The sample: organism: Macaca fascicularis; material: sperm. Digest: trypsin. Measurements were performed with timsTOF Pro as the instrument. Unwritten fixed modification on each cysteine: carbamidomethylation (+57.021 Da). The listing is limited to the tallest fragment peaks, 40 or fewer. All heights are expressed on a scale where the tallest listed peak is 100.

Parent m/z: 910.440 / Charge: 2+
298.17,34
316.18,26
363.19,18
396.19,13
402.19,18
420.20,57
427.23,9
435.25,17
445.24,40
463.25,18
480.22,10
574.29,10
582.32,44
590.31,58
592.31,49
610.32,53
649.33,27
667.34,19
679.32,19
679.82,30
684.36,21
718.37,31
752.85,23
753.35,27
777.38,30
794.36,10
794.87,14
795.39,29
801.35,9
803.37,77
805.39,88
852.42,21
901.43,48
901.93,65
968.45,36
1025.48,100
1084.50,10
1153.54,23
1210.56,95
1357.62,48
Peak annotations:
* 298.17 = b(3)-H2O
* 316.18 = b(3)
* 363.19 = y(3)
* 396.19 = internal-TFF
* 402.19 = y(4)-H2O
* 420.20 = y(4)
* 435.25 = a(4)
* 445.24 = b(4)-H2O
* 463.25 = b(4)
* 480.22 = internal-FFGQ
* 582.32 = a(5)
* 590.31 = y(6)
* 592.31 = b(5)-H2O
* 610.32 = b(5)
* 649.33 = b(6)-H2O
* 667.34 = b(6)
* 679.32 = y(13)++
* 679.82 = y(13)++ M+1
* 718.37 = y(7)
* 752.85 = y(14)++
* 753.35 = y(14)++ M+1
* 777.38 = b(7)-H2O
* 794.36 = y(15)-H2O++
* 794.87 = y(15)-H2O++ M+1
* 795.39 = b(7)
* 803.37 = y(15)++
* 805.39 = y(8)
* 852.42 = b(8)
* 901.43 = p-H2O++
* 901.93 = p-NH3++
* 968.45 = y(9)
* 1025.48 = y(10)
* 1084.50 = b(10)-H2O
* 1153.54 = y(11)
* 1210.56 = y(12)
* 1357.62 = y(13)
Peptide: TLTFFGQGYSQGLGTDK
Estimated probability: 99%
Lower-ranked matches: none
Mods: none; Elemental formula: C82H122N20O27; Calculated monoisotopic mass: 1818.8788 Da; Intensity explained: 96%; Bond coverage: 12 of 16; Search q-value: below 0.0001; Measured neutral mass: 1818.865 Da; Cleavage: one end was not made by the enzyme; Order not fixed by the main ion series: T1-L2, G12-L13, T15-K17